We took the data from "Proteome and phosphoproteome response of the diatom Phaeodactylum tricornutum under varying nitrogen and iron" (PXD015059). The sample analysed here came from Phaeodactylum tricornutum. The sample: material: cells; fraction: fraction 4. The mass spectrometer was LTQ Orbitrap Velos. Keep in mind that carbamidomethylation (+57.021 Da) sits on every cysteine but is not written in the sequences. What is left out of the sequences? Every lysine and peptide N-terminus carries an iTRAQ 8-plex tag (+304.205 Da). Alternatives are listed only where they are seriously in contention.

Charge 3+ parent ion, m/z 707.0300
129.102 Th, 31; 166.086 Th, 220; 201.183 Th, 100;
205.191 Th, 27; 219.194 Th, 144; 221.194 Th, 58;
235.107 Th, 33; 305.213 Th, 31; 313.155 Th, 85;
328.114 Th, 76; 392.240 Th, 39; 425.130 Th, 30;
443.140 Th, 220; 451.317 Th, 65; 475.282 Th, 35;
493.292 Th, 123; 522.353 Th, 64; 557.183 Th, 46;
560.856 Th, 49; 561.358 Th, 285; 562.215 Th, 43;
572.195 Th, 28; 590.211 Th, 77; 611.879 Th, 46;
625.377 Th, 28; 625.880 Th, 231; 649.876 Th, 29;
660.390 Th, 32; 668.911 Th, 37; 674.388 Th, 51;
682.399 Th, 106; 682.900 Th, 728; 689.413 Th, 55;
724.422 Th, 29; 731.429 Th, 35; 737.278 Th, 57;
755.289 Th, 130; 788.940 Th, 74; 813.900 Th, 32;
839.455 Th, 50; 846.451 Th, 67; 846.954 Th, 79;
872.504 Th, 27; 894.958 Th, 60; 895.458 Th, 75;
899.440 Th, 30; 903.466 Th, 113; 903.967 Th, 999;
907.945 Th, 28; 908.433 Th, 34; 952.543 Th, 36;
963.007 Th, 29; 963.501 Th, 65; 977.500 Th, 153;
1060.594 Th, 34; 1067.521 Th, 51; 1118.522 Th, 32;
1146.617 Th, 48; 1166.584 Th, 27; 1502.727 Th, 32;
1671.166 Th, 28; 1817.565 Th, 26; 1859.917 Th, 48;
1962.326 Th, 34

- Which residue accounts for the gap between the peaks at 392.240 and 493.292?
  It works out to 101.052, which fits threonine (T) (residue mass 101.048).

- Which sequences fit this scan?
  STPVKENPDDDFF
Probability: 99%
Not ruled out: none close

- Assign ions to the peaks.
  m/z 166.086: y1
m/z 305.213: tag ion
m/z 313.155: y2
m/z 328.114: internal-PDD
m/z 392.240: b1
m/z 443.140: internal-PDDD
m/z 475.282: b2-H2O
m/z 493.292: b2
m/z 561.358: b5++
m/z 590.211: internal-PDDDF
m/z 625.880: b6++
m/z 674.388: b7-NH3++
m/z 682.900: b7++
m/z 689.413: b4
m/z 731.429: b8++
m/z 737.278: y6-H2O
m/z 755.289: y6
m/z 788.940: b9++
m/z 813.900: y11++
m/z 846.451: b10++
m/z 846.954: b10++ isotope
m/z 872.504: internal-PVKEN
m/z 894.958: b11-H2O++
m/z 895.458: b11-NH3++
m/z 903.967: b11++
m/z 977.500: b12++